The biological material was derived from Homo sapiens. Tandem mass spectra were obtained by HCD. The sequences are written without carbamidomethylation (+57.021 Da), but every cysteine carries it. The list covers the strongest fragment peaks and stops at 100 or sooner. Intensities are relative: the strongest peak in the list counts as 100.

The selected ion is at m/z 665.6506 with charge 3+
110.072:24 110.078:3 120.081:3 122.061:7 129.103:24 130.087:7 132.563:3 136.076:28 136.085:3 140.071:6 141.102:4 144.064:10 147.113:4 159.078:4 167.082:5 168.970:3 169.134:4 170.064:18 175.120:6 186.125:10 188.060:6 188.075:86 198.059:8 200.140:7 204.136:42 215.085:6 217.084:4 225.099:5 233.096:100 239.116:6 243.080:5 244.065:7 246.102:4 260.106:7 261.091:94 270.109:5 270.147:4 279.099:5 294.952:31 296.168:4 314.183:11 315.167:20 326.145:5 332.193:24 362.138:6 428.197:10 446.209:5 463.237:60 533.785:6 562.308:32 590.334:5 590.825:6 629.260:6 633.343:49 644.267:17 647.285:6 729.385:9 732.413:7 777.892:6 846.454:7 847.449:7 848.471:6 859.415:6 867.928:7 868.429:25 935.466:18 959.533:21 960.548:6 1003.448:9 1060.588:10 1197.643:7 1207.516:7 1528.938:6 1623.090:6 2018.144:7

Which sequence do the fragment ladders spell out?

Since the precursor at m/z 665.6506 has charge 3+, its neutral mass is 1993.930 Da.

y fragments, read from the C-terminus, starting with one water and one proton (19.018):
y1 147.113: +128.095 = K
y2 204.136: +57.023 = G
y3 332.193: +128.057 = Q
y4 463.237: +131.044 = M
y5 562.308: +99.071 = V
y6 633.343: +71.035 = A
y7 732.413: +99.070 = V
y8 846.454: +114.041 = N
y9 959.533: +113.079 = L/I
y10 1060.588: +101.055 = T
y11 1197.643: +137.055 = H
Delta (MH+ - last y): 797.29 = residues left unassigned

That gives [797.29 Da]HTLNVAVMQGK; these steps do not settle the rest. Leu and Ile weigh the same, so both are written L.

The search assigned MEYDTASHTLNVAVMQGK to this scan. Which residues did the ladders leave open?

- MEYDTAS: calculated 797.290, observed 797.29
Total: 1993.924 Da calculated, 1993.930 Da from the precursor.

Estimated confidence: 0.99
Peak labels:
mz,ion
147.113,y1
204.136,y2
332.193,y3
463.237,y4
562.308,y5
633.343,y6
732.413,y7
846.454,y8
959.533,y9
1060.588,y10
1197.643,y11
867.928,y16(2+)
261.091,b2
129.103,y1-H2O
130.087,y1-NH3
186.125,y2-H2O
314.183,y3-H2O
315.167,y3-NH3
446.209,y4-NH3
777.892,y15-NH3(2+)
859.415,y16-NH3(2+)
243.080,b2-H2O
233.096,a2
159.078,AS internal
217.084,DT internal
225.099,SH internal
239.116,HT internal
260.106,MQ internal
279.099,YD internal
326.145,SHT internal
110.072,H immonium
136.076,Y immonium